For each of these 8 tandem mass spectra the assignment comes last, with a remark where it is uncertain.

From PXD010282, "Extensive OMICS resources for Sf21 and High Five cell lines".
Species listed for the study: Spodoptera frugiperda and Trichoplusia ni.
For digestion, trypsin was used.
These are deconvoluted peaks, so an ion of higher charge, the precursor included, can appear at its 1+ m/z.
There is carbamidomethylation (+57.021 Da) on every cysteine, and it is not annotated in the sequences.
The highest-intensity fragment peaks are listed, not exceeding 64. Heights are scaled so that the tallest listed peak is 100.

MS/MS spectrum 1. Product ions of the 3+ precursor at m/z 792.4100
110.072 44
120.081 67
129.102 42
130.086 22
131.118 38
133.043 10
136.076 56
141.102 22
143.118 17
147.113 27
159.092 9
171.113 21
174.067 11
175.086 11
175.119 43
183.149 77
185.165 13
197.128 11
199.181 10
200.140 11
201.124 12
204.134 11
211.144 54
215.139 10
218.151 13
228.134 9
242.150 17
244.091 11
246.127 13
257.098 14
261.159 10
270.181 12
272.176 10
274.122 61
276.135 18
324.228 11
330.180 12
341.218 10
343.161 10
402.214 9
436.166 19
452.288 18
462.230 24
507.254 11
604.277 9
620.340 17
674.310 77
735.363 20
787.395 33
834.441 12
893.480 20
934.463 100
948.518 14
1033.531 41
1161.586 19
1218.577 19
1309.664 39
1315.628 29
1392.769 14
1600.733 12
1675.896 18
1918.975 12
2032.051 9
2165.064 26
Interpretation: LPPLLQIHGDNDDLVDLSW[+15.9949]AK
How sure: 0.40
Other possibilities: something unlisted (0.60)
Neutral mass: 2374.208 Da
Peak annotations: imm H = 110.07; y1-H2O = 129.10; y1-NH3 = 130.09; y1 = 147.11; imm W = 159.09; a2 = 183.15; y2-H2O = 200.14; y2-NH3 = 201.12; b2 = 211.14; y2 = 218.15; internal-PLL = 324.23; y3-H2O = 402.21; internal-PLLQ = 452.29; y4 = 507.25; y5 = 620.34; y6 = 735.36; y7 = 834.44; y14 = 1600.73; y19 = 2165.06

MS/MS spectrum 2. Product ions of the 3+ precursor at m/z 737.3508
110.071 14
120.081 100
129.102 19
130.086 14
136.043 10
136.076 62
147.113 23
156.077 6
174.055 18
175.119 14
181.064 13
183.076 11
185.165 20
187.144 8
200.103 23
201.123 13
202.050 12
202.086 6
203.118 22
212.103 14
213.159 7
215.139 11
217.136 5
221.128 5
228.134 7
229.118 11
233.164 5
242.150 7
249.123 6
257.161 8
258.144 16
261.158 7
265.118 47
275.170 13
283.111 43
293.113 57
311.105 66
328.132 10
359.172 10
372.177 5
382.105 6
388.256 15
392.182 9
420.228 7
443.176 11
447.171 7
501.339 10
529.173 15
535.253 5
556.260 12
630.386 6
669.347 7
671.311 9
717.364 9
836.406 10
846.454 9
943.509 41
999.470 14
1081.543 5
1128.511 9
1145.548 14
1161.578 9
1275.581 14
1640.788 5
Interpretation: YEVLSTEEIVQHM[+15.9949]VDCIK via the M+1 peak
How sure: 0.45
Other possibilities: YEVLSTEEIVQ[+0.9840]HM[+15.9949]VDCIK (0.25); something unlisted (0.30)
Neutral mass: 2209.031 Da (M+1 peak)
Peak annotations under the best match: imm H = 110.07; y1-H2O = 129.10; y1-NH3 = 130.09; imm Y = 136.08; y1 = 147.11; a2 = 265.12; b2 = 293.11; internal-EEI = 372.18; b3 = 392.18; y3 = 420.23; internal-STEE = 447.17; y4 = 535.25; y6-CH4SO = 717.36; y9-CH4SO = 1081.54; y9-NH3 = 1128.51; y9 = 1145.55; y14-CH4SO = 1640.79

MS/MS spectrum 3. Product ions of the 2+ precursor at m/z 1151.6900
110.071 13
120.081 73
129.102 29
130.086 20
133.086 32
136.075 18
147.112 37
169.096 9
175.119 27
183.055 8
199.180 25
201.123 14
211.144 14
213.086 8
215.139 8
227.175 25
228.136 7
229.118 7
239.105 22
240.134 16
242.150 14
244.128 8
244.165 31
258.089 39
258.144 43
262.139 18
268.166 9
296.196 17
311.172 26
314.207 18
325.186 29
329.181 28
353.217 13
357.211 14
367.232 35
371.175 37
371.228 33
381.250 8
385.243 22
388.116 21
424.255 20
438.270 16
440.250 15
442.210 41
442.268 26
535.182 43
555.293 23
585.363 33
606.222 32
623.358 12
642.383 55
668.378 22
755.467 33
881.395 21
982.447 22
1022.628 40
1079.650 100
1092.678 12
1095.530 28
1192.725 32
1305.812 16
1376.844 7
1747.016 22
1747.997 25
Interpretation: LISAVAPCIALLGPAVLGPLIDK via the M+1 peak
How sure: 0.99
Modifications: only the fixed ones
Share of listed intensity explained: 59%
Cleavages seen: 14 of 22
Neutral mass: 2301.365 Da (M+1 peak)
Order not fixed by the main ion series: V5-A6, P7-I9, P14-V16, P19-I21
Peak annotations: y1-H2O = 129.10; y1-NH3 = 130.09; y1 = 147.11; a2 = 199.18; b2 = 227.18; internal-SAV-H2O = 240.13; internal-AVA = 242.15; y2-H2O = 244.13; internal-SAV = 258.14; y2 = 262.14; internal-VAP = 268.17; b3-H2O = 296.20; b3 = 314.21; internal-GPAV = 325.19; internal-SAVA = 329.18; y3-H2O = 357.21; b4-H2O = 367.23; internal-PCI = 371.18; internal-ISAV = 371.23; internal-LLGP = 381.25; b4 = 385.24; internal-PAVLG = 438.27; internal-APCI = 442.21; internal-PCIAL = 555.29; y5 = 585.36; y6 = 642.38; internal-PCIALL = 668.38; y7 = 755.47; y10 = 1022.63; y11 = 1079.65; y12 = 1192.73; y13 = 1305.81; y14 = 1376.84; y17 = 1747.02

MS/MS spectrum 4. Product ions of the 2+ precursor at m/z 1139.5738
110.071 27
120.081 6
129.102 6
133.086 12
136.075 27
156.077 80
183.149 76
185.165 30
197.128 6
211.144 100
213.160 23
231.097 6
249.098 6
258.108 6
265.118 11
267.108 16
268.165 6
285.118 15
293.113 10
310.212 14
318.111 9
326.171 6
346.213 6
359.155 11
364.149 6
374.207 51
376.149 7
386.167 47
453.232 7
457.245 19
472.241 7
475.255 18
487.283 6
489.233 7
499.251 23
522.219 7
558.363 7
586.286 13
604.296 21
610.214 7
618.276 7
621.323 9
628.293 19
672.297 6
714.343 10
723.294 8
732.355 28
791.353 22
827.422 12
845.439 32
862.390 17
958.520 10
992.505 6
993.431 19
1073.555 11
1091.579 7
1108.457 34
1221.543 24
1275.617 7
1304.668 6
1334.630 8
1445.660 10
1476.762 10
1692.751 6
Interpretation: IVPLYTEQLIDMAYEITEH
How sure: 0.99
Modifications: none
Share of listed intensity explained: 76%
Cleavages seen: 13 of 18
Neutral mass: 2277.133 Da
Order not fixed by the main ion series: I1-V2, L4-Q8
Peak annotations: imm H = 110.07; imm Y = 136.08; y1 = 156.08; internal-PL-CO = 183.15; a2 = 185.17; internal-VP = 197.13; internal-PL = 211.14; b2 = 213.16; internal-TE = 231.10; internal-EQ = 258.11; internal-YT = 265.12; y2-H2O = 267.11; y2 = 285.12; internal-YE = 293.11; b3 = 310.21; internal-DMA = 318.11; internal-TEQ = 359.16; internal-AYE = 364.15; internal-PLY = 374.21; y3 = 386.17; internal-TEQL = 472.24; internal-PLYT = 475.26; y4 = 499.25; internal-YTEQ = 522.22; internal-PLYTE = 604.30; y5 = 628.29; internal-PLYTEQ = 732.36; y6 = 791.35; y7 = 862.39; y8 = 993.43; y9 = 1108.46; y10 = 1221.54; y11 = 1334.63; y12-NH3 = 1445.66

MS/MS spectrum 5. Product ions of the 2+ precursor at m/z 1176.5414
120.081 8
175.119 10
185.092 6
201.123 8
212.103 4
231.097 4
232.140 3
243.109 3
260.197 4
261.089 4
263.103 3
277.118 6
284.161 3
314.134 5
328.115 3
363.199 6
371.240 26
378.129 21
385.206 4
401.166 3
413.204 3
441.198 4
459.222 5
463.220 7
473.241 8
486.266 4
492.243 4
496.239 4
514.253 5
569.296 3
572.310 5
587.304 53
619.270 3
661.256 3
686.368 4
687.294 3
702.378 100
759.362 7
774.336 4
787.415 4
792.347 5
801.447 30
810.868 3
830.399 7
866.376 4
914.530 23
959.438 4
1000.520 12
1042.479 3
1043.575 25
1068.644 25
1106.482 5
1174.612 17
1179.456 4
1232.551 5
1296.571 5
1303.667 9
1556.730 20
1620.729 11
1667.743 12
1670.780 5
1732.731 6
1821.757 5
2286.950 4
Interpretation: FDDIQNPNLWM[+15.9949]EAGSEDPVR via the M+3 peak
How sure: 0.75
Other possibilities: FDDIQNPN[+0.9840]LWM[+15.9949]EAGSEDPVR via the M+2 peak (0.05); FDDIQN[+0.9840]PNLWM[+15.9949]EAGSEDPVR via the M+2 peak (0.05)
Taxon: Spodoptera frugiperda
Neutral mass: 2351.068 Da (M+3 peak)
Peak annotations under the best match: imm F = 120.08; y1 = 175.12; b2 = 263.10; y3 = 371.24; b3 = 378.13; y4 = 486.27; b5 = 619.27; y7 = 759.36; y8 = 830.40; y9 = 959.44; y10-CH4SO = 1042.48; y10 = 1106.48

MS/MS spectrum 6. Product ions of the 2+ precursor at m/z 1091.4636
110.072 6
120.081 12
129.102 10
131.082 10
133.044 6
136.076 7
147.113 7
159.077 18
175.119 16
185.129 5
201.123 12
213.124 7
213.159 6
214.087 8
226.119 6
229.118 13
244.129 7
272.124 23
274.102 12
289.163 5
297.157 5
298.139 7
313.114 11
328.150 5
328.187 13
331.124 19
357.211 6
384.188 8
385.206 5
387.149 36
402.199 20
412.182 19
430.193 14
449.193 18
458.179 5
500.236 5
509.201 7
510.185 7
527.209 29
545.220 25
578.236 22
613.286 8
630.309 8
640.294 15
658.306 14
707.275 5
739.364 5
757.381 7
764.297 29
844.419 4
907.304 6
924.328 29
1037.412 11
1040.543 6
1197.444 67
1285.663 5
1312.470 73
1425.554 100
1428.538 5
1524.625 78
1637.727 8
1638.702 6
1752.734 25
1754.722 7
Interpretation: SADGVDIVLDCLCGEECNR
How sure: 0.99
Modifications: only the fixed ones
Share of listed intensity explained: 82%
Cleavages seen: 17 of 18
Neutral mass: 2180.913 Da
Order not fixed by the main ion series: S1-A2
Peak annotations: a2 = 131.08; imm C(cam) = 133.04; b2 = 159.08; y1 = 175.12; internal-DI-CO = 201.12; internal-IV = 213.16; internal-DI = 229.12; internal-DGV = 272.12; b3 = 274.10; y2 = 289.16; b4-H2O = 313.11; internal-VDI = 328.19; b4 = 331.12; internal-GVDI = 385.21; internal-DGVD = 387.15; a5 = 402.20; b5-H2O = 412.18; b5 = 430.19; y3 = 449.19; b6-H2O = 527.21; b6 = 545.22; y4 = 578.24; a7 = 630.31; b7-H2O = 640.29; b7 = 658.31; y5 = 707.28; b8-H2O = 739.36; y6 = 764.30; y7-NH3 = 907.30; y7 = 924.33; y8 = 1037.41; y9 = 1197.44; y10 = 1312.47; y11 = 1425.55; y12 = 1524.63; y14 = 1752.73

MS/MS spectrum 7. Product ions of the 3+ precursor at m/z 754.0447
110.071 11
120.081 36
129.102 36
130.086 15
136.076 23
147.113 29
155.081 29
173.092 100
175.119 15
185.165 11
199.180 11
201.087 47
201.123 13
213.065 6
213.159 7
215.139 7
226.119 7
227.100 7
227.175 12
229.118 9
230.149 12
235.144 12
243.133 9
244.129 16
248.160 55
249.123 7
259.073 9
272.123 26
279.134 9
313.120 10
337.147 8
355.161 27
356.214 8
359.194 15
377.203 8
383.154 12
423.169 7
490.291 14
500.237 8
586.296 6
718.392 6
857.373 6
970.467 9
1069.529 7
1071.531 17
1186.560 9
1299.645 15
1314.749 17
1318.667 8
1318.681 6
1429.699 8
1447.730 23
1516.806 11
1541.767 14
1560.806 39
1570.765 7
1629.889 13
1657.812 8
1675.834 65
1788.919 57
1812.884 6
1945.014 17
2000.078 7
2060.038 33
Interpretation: AEN[+0.9840]GVLDIEETVRDVELETK
How sure: 0.90
Modifications: deamidation on N3
Share of listed intensity explained: 60%
Cleavages seen: 12 of 19
Neutral mass: 2259.112 Da
Order not fixed by the main ion series: A1-E2, G4-V5, E10-D14, V15-E16
Peak annotations: y1-H2O = 129.10; y1-NH3 = 130.09; y1 = 147.11; a2 = 173.09; internal-VL-CO = 185.17; b2 = 201.09; internal-TV = 201.12; internal-VL = 213.16; internal-IE-CO = 215.14; internal-LD = 229.12; y2-H2O = 230.15; internal-IE = 243.13; y2 = 248.16; internal-N[+0.9840]GV = 272.12; y3-H2O = 359.19; y3 = 377.20; y4 = 490.29; y6 = 718.39; y11 = 1318.68; y12 = 1447.73; y13 = 1560.81; y14-H2O = 1657.81; y14 = 1675.83; y15 = 1788.92; y17 = 1945.01; y18 = 2060.04

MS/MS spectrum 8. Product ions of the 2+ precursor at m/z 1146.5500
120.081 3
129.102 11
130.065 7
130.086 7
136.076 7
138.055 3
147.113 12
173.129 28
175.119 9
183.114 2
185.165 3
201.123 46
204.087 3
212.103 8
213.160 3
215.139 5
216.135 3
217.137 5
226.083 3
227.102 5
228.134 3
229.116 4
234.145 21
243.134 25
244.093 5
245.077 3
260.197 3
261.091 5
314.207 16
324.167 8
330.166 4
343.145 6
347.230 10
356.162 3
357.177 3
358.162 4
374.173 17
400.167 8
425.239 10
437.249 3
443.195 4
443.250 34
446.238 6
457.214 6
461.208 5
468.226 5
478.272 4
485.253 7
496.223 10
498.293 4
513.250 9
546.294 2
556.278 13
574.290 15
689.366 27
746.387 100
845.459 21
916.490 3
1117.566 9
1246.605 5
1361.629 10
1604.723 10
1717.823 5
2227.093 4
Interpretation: TVIEMINEDESNAVGPNMISK via the M+1 peak
How sure: 0.99
Modifications: none
Share of listed intensity explained: 80%
Cleavages seen: 16 of 20
Taxon: Spodoptera frugiperda
Neutral mass: 2291.085 Da (M+1 peak)
Order not fixed by the main ion series: T1-V2, N7-E8, S11-N12, P16-N17
Peak annotations: y1-H2O = 129.10; y1-NH3 = 130.09; y1 = 147.11; a2 = 173.13; b2-H2O = 183.11; internal-VI-CO = 185.17; b2 = 201.12; internal-PN = 212.10; internal-VI = 213.16; internal-IE-CO = 215.14; y2-H2O = 216.14; internal-NE-H2O = 226.08; internal-IN = 228.13; y2 = 234.15; internal-IE = 243.13; internal-NE = 244.09; internal-ED = 245.08; internal-EM = 261.09; b3 = 314.21; internal-PNM = 343.15; y3 = 347.23; internal-IEM-H2O = 356.16; internal-INE = 357.18; internal-IEM = 374.17; internal-GPNM = 400.17; b4-H2O = 425.24; b4 = 443.25; y4 = 478.27; a5 = 546.29; b5-H2O = 556.28; b5 = 574.29; y6 = 689.37; y7 = 746.39; y8 = 845.46; y9 = 916.49; y11 = 1117.57; y12 = 1246.61; y13 = 1361.63; y15 = 1604.72